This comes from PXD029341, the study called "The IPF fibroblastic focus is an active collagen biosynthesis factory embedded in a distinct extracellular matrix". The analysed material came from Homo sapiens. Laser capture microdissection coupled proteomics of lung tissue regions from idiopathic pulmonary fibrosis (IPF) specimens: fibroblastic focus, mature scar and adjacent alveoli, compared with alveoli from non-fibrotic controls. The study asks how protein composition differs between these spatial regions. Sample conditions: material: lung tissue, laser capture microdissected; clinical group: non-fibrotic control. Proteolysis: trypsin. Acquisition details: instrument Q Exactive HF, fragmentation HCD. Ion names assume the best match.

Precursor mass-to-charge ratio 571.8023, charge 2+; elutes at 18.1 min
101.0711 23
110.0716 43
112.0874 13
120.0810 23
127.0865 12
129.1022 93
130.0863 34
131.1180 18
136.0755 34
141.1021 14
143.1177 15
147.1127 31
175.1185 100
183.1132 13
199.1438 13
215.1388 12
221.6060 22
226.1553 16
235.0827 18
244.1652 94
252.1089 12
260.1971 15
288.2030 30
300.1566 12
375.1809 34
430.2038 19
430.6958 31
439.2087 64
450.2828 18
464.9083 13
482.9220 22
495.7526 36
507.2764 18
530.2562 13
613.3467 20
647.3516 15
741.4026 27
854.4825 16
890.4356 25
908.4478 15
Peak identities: 175.1185 y1 +R; 450.2828 y3 +FK; 613.3467 y4 +Y; 741.4026 y5 +Q; 854.4825 y6 +L; 530.2562 b5; 101.0711 imm Q; 112.0874 imm R-17; 120.0810 imm F; 136.0755 imm Y
Call: SSNLQYFKR, almost certain, 99%
Modifications: none
Error: +1.8 ppm
Bonds covered: 5 of 8